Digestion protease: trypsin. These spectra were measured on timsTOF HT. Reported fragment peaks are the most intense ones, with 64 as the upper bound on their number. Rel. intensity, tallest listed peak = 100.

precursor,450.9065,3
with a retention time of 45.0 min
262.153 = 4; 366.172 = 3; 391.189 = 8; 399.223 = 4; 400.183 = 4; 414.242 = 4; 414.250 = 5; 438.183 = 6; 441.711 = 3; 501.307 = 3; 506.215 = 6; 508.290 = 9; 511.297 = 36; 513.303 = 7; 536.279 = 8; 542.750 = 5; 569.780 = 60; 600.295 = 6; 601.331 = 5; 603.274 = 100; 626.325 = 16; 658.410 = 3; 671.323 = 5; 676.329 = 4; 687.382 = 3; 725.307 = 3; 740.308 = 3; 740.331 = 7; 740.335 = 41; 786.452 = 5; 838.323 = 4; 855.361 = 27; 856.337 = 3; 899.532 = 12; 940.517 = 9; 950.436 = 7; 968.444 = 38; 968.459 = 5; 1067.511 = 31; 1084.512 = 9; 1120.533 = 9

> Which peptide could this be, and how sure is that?
#1 VIAVLDHPDESR (99%)

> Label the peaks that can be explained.
y5 603.274
y10++ 569.780
y8 968.444
y9 1067.511
y7 855.361
y11++ 626.325
y10-H2O 1120.533
y3 391.189
b10-H2O++ 536.279
y6 740.331
y8-H2O 950.436
y4 506.215
b8-H2O++ 414.242
internal AVLD 399.223
y2 262.153
y7-NH3 838.323